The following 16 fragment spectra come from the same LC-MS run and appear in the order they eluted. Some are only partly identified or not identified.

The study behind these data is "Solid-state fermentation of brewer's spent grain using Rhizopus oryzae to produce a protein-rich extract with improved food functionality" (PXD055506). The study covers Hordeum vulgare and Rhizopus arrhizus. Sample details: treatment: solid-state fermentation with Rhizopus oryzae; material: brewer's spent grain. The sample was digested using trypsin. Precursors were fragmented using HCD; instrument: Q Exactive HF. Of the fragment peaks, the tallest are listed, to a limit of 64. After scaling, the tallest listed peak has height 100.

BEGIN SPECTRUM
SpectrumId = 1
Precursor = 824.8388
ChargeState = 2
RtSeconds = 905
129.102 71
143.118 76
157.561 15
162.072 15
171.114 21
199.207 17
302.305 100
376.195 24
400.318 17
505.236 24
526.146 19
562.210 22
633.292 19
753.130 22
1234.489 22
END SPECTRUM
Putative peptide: GIEDDENNEQENSR
Confidence in the match: 90%
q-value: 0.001
Fragment assignments: 376.195 is y3; 505.236 is y4; 633.292 is y5; 1234.489 is y10; 171.114 is b2; 143.118 is a2

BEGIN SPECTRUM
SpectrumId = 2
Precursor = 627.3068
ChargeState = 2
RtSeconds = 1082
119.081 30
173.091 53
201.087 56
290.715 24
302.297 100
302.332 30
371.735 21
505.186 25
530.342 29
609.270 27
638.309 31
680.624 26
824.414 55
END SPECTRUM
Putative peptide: AETQSVDFQTK
Confidence in the match: 90%
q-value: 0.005
Taxon: Hordeum vulgare
Fragment assignments: 638.309 is y5; 824.414 is y7; 201.087 is b2; 173.091 is a2

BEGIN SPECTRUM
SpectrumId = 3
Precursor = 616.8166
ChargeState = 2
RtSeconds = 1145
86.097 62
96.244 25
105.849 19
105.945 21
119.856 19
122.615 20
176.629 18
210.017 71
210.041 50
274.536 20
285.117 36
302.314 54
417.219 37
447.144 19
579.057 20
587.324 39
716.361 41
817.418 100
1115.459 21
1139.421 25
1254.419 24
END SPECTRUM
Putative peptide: AGSSITEGIGQGR
Confidence in the match: 90%
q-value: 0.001
Fragment assignments: 417.219 is y4; 587.324 is y6; 716.361 is y7; 817.418 is y8; 285.117 is b4-H2O; 86.097 is imm L/I

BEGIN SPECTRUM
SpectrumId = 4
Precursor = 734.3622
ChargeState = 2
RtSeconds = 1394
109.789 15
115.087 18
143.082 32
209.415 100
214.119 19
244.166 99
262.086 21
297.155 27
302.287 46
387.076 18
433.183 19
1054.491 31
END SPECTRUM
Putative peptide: AAATVNM(+15.99)TYGLDPK
Confidence in the match: 90%
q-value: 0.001
Fragment assignments: 244.166 is y2; 1054.491 is y9; 143.082 is b2; 214.119 is b3; 297.155 is b4-H2O; 115.087 is a2; 262.086 is internal-NM(+15.99)

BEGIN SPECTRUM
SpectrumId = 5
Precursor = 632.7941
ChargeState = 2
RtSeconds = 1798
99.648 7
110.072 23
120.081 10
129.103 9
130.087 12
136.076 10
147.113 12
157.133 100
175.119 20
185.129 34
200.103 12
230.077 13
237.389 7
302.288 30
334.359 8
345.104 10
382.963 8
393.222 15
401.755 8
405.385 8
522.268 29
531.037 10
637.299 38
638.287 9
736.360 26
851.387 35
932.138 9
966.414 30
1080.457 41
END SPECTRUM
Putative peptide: ALNDDVDEFAR
Confidence in the match: 99%
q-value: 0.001
Fragment assignments: 175.119 is y1; 393.222 is y3; 522.268 is y4; 637.299 is y5; 736.360 is y6; 851.387 is y7; 966.414 is y8; 1080.457 is y9; 185.129 is b2; 157.133 is a2; 230.077 is internal-ND; 345.104 is internal-NDD; 120.081 is imm F

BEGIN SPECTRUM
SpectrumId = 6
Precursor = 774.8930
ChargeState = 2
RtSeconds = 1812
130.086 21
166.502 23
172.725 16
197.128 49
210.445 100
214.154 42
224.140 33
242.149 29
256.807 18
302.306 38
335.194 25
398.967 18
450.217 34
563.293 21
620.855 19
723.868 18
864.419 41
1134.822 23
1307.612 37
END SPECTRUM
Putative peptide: QLEQSVSDVIDTSK
Confidence in the match: 90%
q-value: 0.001
Fragment assignments: 335.194 is y3; 450.217 is y4; 563.293 is y5; 864.419 is y8; 1307.612 is y12; 242.149 is b2; 130.086 is y1-NH3; 224.140 is b2-H2O; 214.154 is a2

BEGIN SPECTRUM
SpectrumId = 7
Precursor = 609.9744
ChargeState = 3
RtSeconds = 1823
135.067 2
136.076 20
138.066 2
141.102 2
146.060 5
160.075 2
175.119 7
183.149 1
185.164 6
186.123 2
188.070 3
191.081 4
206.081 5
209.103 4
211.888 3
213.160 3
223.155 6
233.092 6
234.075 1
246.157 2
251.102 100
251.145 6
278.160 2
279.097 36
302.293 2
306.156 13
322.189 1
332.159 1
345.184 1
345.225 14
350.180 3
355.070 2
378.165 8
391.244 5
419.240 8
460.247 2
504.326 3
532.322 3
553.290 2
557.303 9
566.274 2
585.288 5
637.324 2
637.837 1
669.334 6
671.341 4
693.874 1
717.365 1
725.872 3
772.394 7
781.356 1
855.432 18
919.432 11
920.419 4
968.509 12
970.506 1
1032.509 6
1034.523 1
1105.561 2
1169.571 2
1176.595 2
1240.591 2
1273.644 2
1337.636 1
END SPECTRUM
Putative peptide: DYVLPAHIM(+15.99)TNPDVAR
Confidence in the match: 99%
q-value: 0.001
Fragment assignments: 175.119 is y1; 246.157 is y2; 345.225 is y3; 460.247 is y4; 557.303 is y5; 671.341 is y6; 772.394 is y7; 919.432 is y8; 1032.509 is y9; 1169.571 is y10; 585.288 is y10++; 1240.591 is y11; 669.334 is y12++; 725.872 is y13++; 279.097 is b2; 378.165 is b3; 855.432 is y8-CH4SO; 968.509 is y9-CH4SO; 553.290 is y10-CH4SO++; 693.874 is y13-CH4SO++; 717.365 is y13-NH3++; 251.102 is a2; 185.164 is internal-VL-CO; 209.103 is internal-AH; 213.160 is internal-VL; 306.156 is internal-PAH; 322.189 is internal-AHI; 419.240 is internal-LPAH; 566.274 is internal-PAHIM(+15.99); 136.076 is imm Y

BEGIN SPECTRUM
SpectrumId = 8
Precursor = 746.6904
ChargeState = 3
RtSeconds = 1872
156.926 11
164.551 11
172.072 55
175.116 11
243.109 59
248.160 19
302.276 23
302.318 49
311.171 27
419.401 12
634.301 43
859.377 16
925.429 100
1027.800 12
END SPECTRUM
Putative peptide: GNALSETQEGNLVYQGDDVTK
Confidence in the match: 90%
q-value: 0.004
Fragment assignments: 248.160 is y2; 634.301 is y6; 925.429 is y8; 172.072 is b2; 243.109 is b3

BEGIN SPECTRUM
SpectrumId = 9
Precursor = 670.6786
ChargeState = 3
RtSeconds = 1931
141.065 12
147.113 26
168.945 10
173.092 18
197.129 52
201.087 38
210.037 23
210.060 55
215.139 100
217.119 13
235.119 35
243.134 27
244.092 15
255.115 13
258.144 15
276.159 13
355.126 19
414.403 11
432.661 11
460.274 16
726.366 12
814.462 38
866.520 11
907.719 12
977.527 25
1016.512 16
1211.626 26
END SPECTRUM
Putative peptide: ELAEENLPHYPTGVALEK
Confidence in the match: 90%
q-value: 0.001
Taxon: Rhizopus oryzae
Fragment assignments: 147.113 is y1; 276.159 is y2; 460.274 is y4; 814.462 is y8; 977.527 is y9; 1211.626 is y11; 243.134 is b2; 258.144 is y2-H2O; 215.139 is a2; 173.092 is internal-AE-CO; 201.087 is internal-AE; 235.119 is internal-PH; 244.092 is internal-EN

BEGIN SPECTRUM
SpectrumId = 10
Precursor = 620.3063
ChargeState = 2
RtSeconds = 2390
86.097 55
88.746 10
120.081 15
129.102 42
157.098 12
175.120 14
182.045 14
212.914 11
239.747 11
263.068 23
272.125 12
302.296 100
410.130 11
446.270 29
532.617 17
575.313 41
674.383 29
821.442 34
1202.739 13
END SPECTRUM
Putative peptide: GVDM(+15.99)FVESLAR
Confidence in the match: 99%
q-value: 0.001
Fragment assignments: 175.120 is y1; 446.270 is y4; 575.313 is y5; 674.383 is y6; 821.442 is y7; 157.098 is b2; 272.125 is b3; 129.102 is a2; 263.068 is internal-DM(+15.99); 86.097 is imm L/I; 120.081 is imm F

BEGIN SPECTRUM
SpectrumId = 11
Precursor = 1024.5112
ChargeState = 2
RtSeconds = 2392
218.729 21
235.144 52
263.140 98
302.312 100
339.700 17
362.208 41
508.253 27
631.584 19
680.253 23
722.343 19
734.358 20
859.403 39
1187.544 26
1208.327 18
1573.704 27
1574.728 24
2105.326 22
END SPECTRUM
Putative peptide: VYVIDTGINVDHVDFEGR
Confidence in the match: 90%
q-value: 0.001
Fragment assignments: 508.253 is y4; 722.343 is y6; 859.403 is y7; 1187.544 is y10; 1573.704 is y14; 263.140 is b2; 362.208 is b3; 235.144 is a2

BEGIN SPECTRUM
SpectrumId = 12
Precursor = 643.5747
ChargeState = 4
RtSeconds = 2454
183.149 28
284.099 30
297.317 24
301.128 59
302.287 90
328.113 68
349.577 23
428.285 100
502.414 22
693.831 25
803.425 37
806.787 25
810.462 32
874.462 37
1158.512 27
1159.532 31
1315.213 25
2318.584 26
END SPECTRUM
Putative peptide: YHAQFFHQVPDDVLADM(+15.99)LPLAK
Confidence in the match: 60%
Fragment assignments: 428.285 is y4; 803.425 is y7; 874.462 is y8; 301.128 is b2; 328.113 is internal-PDD

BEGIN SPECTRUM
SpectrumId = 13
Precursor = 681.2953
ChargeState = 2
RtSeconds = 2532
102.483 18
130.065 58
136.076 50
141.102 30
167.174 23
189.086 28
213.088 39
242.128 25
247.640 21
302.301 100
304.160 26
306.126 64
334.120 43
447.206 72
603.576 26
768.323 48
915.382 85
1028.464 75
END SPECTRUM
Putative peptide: M(+15.99)WLFGYDEER
Confidence in the match: 90%
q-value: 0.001
Fragment assignments: 304.160 is y2; 768.323 is y6; 915.382 is y7; 1028.464 is y8; 334.120 is b2; 447.206 is b3; 306.126 is a2; 136.076 is imm Y

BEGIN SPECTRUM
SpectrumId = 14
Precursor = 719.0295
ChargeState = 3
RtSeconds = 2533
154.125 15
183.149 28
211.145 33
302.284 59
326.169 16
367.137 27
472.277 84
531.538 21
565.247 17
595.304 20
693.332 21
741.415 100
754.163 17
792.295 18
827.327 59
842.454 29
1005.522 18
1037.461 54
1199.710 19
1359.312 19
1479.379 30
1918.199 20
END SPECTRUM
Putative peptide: NHDPTFDPLIYTPTAPLDK
Confidence in the match: 90%
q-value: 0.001
Fragment assignments: 472.277 is y4; 741.415 is y7; 842.454 is y8; 1005.522 is y9; 367.137 is b3; 565.247 is b5; 827.327 is b7; 1037.461 is b9; 183.149 is internal-PL-CO; 211.145 is internal-PL; 326.169 is internal-DPL; 595.304 is internal-PTAPLD

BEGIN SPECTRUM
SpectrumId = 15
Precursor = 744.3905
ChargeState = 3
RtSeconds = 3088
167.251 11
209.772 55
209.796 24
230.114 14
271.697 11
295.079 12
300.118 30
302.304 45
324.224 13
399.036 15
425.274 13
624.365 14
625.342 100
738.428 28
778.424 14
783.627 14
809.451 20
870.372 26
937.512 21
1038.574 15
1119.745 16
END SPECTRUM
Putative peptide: VSM(+15.99)M(+15.99)EFIPLLTQALPQQPR
Confidence in the match: 90%
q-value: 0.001
Taxon: Rhizopus oryzae
Fragment assignments: 625.342 is y5; 738.428 is y6; 809.451 is y7; 937.512 is y8; 1038.574 is y9; 870.372 is b7; 624.365 is y11-NH3++; 230.114 is internal-TQ; 295.079 is internal-M(+15.99)M(+15.99); 425.274 is internal-PLLT

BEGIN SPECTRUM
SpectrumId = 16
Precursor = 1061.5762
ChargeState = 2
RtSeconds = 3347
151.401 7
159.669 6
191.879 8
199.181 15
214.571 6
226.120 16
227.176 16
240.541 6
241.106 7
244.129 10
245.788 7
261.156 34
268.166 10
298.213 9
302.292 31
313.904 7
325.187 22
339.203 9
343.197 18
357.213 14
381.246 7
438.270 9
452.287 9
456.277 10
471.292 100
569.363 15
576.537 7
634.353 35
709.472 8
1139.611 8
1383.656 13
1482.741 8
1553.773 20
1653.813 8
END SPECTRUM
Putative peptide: ILATAVAVEDSFASLYPINK
Confidence in the match: 90%
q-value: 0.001
Fragment assignments: 261.156 is y2; 471.292 is y4; 634.353 is y5; 1139.611 is y10; 1383.656 is y12; 1482.741 is y13; 1553.773 is y14; 227.176 is b2; 298.213 is b3; 569.363 is b6; 244.129 is y2-NH3; 357.213 is y3-NH3; 381.246 is b4-H2O; 452.287 is b5-H2O; 199.181 is a2; 325.187 is internal-PIN; 343.197 is internal-ATAV